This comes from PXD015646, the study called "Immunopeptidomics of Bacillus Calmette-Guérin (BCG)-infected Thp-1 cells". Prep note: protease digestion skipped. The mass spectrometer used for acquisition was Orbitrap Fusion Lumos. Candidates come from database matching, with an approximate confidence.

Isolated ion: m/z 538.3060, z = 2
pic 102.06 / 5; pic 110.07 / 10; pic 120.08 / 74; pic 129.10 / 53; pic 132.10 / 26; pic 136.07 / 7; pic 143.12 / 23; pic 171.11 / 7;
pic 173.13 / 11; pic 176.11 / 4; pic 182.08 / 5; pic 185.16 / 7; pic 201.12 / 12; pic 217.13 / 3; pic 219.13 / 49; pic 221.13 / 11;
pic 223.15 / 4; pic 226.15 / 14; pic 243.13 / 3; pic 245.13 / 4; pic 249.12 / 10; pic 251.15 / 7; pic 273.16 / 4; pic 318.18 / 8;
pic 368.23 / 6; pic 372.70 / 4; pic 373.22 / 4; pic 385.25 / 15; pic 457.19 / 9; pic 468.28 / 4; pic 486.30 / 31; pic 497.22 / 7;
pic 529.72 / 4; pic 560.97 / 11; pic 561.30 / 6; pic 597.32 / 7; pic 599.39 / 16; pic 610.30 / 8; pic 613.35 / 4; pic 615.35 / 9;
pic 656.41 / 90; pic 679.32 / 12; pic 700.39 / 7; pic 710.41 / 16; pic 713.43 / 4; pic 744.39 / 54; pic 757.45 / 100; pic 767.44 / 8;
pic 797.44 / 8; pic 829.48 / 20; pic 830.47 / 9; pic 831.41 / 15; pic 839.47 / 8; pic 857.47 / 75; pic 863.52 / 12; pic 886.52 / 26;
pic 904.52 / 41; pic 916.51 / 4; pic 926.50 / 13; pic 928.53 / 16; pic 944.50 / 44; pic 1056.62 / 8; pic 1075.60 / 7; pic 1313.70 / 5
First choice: FPKLEELSL
Probability: 99%
Mods: none; Formula: C51H82N10O15; Calculated monoisotopic mass: 1074.5961 Da; Share of listed intensity explained: 44%; Bonds covered: 8 of 8; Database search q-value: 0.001; Protein match: Leucine-rich repeat and WD repeat-containing protein 1 (LRWD1, Q9UFC0); Neutral mass: 1074.597 Da
Assignments:
102.06 imm E
120.08 imm F
132.10 y1
201.12 y2-H2O
217.13 a2
219.13 y2
245.13 b2
372.70 b6++
373.22 b3
468.28 internal PKLE
486.30 b4
597.32 internal PKLEE
615.35 b5
710.41 internal PKLEEL
744.39 b6
829.48 a7
839.47 b7-H2O
857.47 b7
916.51 a8
926.50 b8-H2O
928.53 y8
944.50 b8
1075.60 p